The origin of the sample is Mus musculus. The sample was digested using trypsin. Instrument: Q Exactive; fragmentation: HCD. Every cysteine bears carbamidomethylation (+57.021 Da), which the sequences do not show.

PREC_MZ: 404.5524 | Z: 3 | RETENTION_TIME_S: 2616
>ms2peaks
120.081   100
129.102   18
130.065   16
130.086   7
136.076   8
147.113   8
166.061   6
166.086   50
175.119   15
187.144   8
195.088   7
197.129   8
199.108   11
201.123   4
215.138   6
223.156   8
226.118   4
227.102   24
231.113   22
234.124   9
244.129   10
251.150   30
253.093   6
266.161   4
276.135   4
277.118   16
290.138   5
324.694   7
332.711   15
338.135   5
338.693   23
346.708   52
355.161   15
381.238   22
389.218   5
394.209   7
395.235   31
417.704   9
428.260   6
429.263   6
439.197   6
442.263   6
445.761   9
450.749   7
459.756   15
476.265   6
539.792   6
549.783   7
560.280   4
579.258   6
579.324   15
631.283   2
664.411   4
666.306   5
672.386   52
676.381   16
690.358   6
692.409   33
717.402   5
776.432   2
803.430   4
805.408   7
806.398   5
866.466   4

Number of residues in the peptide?
The peptide has 10 residues.

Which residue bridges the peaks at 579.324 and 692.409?
The gap equals 113.085 and corresponds to leucine or isoleucine (L/I), which has a residue mass of 113.084.

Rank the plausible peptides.
LHKAEIPEQF
Est. probability: 99%

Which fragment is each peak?
- 120.08: immonium F
- 166.09: y(1)
- 199.11: internal-PE-CO
- 223.16: a(2)
- 227.10: internal-PE
- 251.15: b(2)
- 266.16: internal-HK
- 276.14: y(2)-H2O
- 277.12: y(2)-NH3
- 346.71: b(6) 2+
- 355.16: internal-PEQ
- 395.24: b(7) 2+
- 442.26: internal-KAEI
- 450.75: b(8)-H2O 2+
- 459.76: b(8) 2+
- 549.78: y(9) 2+
- 579.32: b(5)
- 664.41: a(6)
- 692.41: b(6)